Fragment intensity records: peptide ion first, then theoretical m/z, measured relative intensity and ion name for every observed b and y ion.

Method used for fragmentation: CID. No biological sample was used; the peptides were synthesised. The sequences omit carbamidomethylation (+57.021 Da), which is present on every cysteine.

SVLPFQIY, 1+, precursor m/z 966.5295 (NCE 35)
- (785.456 10000) b7
- (667.345 7798) y5
- (672.372 2900) b6
- (780.429 1801) y6
- (544.313 600) b5
- (423.224 300) y3

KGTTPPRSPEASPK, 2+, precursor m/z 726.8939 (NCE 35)
- (662.846 10000) y13^2+
- (1065.569 7998) y10
- (1051.553 5898) b10
- (605.315 3401) b12^2+
- (1209.622 3401) b12
- (244.166 3101) y2
- (402.235 2300) y4
- (653.841 2300) b13^2+
- (1122.590 2100) b11
- (715.362 1200) y7
- (533.288 1100) y10^2+
- (628.330 1100) y6
- (634.336 1100) y12^2+
- (1324.686 1100) y13
- (287.171 1000) b3
- (388.219 1000) b4
- (331.198 900) y3
- (1166.616 900) y11
- (825.458 800) b8
- (1267.664 500) y12
- (738.426 400) b7
- (968.516 400) y9
- (561.799 300) b11^2+
- (582.325 300) b6
- (583.812 300) y11^2+
- (871.463 300) y8
- (436.235 100) y8^2+

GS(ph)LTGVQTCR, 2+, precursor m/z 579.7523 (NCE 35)
- (564.256 10000) y4
- (720.346 5698) y6
- (436.197 3799) y3
- (821.393 2400) y7
- (335.150 1500) y2
- (663.324 1200) y5
- (467.742 1100) y8^2+
- (439.159 800) b4
- (551.242 800) y9^2+
- (411.200 500) y7^2+
- (723.307 500) b7
- (595.249 400) b6
- (175.119 300) y1
- (496.180 300) b5
- (824.355 200) b8
- (934.477 100) y8
- (984.386 100) b9

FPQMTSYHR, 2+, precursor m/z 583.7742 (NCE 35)
- (510.240 10000) y8^2+
- (794.361 3584) y6
- (663.321 3020) y5
- (922.420 3020) y7
- (461.714 2075) y7^2+
- (562.273 1510) y4
- (992.429 1132) b8
- (475.241 755) y3
- (312.178 566) y2
- (373.187 566) b3
- (504.228 566) b4
- (175.119 378) y1
- (245.128 378) b2
- (1019.473 378) y8
- (605.275 189) b5

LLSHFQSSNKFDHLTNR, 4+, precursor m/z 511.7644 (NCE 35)
- (606.627 10000) y15^3+
- (644.322 3999) y16^3+
- (503.294 3101) y4
- (577.617 1200) y14^3+
- (797.392 1000) y13^2+
- (390.210 900) y3
- (451.266 900) b4
- (659.829 700) y11^2+
- (771.378 700) b13^2+
- (227.175 600) b2
- (702.849 400) b12^2+
- (320.680 300) y5^2+
- (531.930 300) y13^3+
- (552.283 300) b14^3+
- (571.801 300) b10^2+
- (572.797 300) y9^2+
- (616.313 300) y10^2+
- (451.728 200) y7^2+
- (640.353 200) y5
- (723.858 200) y12^2+

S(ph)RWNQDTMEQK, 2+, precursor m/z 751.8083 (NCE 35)
- (636.302 10000) y5
- (668.309 5601) y10^2+
- (867.315 3701) b6
- (1228.445 2800) b9
- (275.171 2000) y2
- (1179.510 1600) y9
- (1356.504 1300) b10
- (535.254 1200) y4
- (404.214 700) y3
- (879.388 700) y7
- (993.431 700) y8
- (324.107 500) b2
- (624.229 500) b4
- (968.362 500) b7
- (1099.403 500) b8
- (510.186 300) b3
- (590.259 200) y9^2+
- (614.726 200) b9^2+
- (440.197 100) y7^2+
- (484.685 100) b7^2+

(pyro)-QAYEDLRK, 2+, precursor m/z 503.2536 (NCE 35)
- (531.325 10000) y4
- (416.298 9399) y3
- (412.219 6299) y6^2+
- (660.367 4199) y5
- (859.394 3501) b7
- (346.140 2300) b3
- (303.214 1801) y2
- (590.209 1200) b5
- (330.687 1100) y5^2+
- (475.182 1100) b4
- (447.738 500) y7^2+
- (823.431 500) y6
- (147.113 400) y1
- (183.076 300) b2
- (266.166 300) y4^2+
- (430.201 100) b7^2+
- (703.293 100) b6

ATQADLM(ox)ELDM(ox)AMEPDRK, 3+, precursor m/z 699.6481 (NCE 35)
- (898.897 10000) y15^2+
- (962.926 6401) y16^2+
- (863.378 5200) y14^2+
- (675.805 3301) y11^2+
- (805.865 1700) y13^2+
- (749.323 1000) y12^2+
- (497.228 800) y8^2+
- (600.299 700) b6
- (487.215 500) b5
- (515.294 500) y4
- (554.742 500) y9^2+
- (644.336 500) y5
- (303.214 400) y2
- (372.188 400) b4
- (388.192 300) y6^2+
- (611.284 300) y10^2+
- (876.377 300) b8
- (975.916 300) b17^2+
- (1251.523 300) b11
- (258.150 200) y4^2+
- (301.151 200) b3
- (418.241 200) y3
- (423.711 200) y7^2+
- (846.414 200) y7
- (993.449 200) y8
- (989.461 100) b9
- (1013.450 100) y17^2+
- (1104.488 100) b10

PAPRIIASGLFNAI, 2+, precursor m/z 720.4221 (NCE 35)
- (654.875 10000) b13^2+
- (619.356 6299) b12^2+
- (636.377 4299) y12^2+
- (648.419 3601) b6
- (976.594 3301) b10
- (1123.662 2700) b11
- (562.335 1600) b11^2+
- (792.425 1400) y8
- (806.488 1200) b8
- (535.335 800) b5
- (488.801 700) b10^2+
- (464.250 600) y4
- (1271.747 600) y12
- (863.510 500) b9
- (422.251 300) b4
- (634.356 300) y6
- (671.896 300) y13^2+
- (317.182 200) y3
- (432.259 200) b9^2+
- (577.334 200) y5
- (905.509 200) y9
- (1018.593 200) y10
- (1237.705 200) b12
- (403.748 100) b8^2+

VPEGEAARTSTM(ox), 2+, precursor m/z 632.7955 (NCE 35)
- (583.272 10000) b6
- (753.356 1500) y7
- (939.420 1500) y9
- (682.319 1100) y6
- (1068.463 1100) y10
- (611.282 900) y5
- (512.235 600) b5
- (810.410 400) b8
- (998.490 400) b10
- (1099.538 400) b11
- (267.101 300) y2
- (326.171 300) b3
- (882.399 300) y8
- (197.128 200) b2
- (455.181 200) y4
- (550.273 200) b11^2+
- (654.309 200) b7
- (911.458 200) b9

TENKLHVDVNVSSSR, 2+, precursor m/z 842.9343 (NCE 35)
- (1099.549 10000) y10
- (727.889 4099) y13^2+
- (863.422 4099) y8
- (962.490 4099) y9
- (1212.633 3999) y11
- (748.395 3301) y7
- (586.320 2500) b5
- (822.447 2200) b7
- (937.474 2000) b8
- (723.378 1600) b6
- (670.868 1400) y12^2+
- (649.326 1100) y6
- (1036.542 800) b9
- (1249.654 800) b11
- (436.215 700) y4
- (473.235 700) b4
- (550.278 600) y10^2+
- (755.878 500) b14^2+
- (1150.585 500) b10
- (535.283 400) y5
- (712.362 400) b13^2+
- (345.140 200) b3
- (374.701 200) y7^2+
- (411.727 200) b7^2+
- (625.330 200) b11^2+
- (1336.686 200) b12
- (1340.728 200) y12
- (1510.750 200) b14
- (349.183 100) y3
- (518.775 100) b9^2+
- (575.796 100) b10^2+
- (606.820 100) y11^2+
- (792.410 100) y14^2+

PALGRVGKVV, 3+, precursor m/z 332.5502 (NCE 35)
- (449.795 10000) y9^2+
- (414.277 9199) y8^2+
- (439.782 4700) b9^2+
- (390.248 3201) b8^2+
- (326.200 2700) b7^2+
- (169.097 2100) b2
- (357.735 1000) y7^2+
- (118.086 900) y1
- (217.155 900) y2
- (282.181 400) b3
- (248.156 300) b5^2+
- (402.271 200) y4
- (297.690 100) b6^2+
- (501.340 100) y5

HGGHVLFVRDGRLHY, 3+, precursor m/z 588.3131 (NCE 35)
- (813.437 10000) y14^2+
- (784.926 5000) y13^2+
- (756.415 2100) y12^2+
- (687.886 1300) y11^2+
- (645.347 1000) y5
- (722.900 1000) b13^2+
- (488.236 700) b5
- (638.352 700) y10^2+
- (559.796 600) b10^2+
- (195.088 500) b2
- (760.374 300) y6
- (791.429 300) b14^2+
- (252.109 200) b3
- (389.168 200) b4
- (502.283 200) b9^2+
- (508.275 200) y8^2+
- (666.358 200) b12^2+
- (748.389 200) b7
- (301.164 100) b6^2+
- (319.140 100) y2
- (601.320 100) b6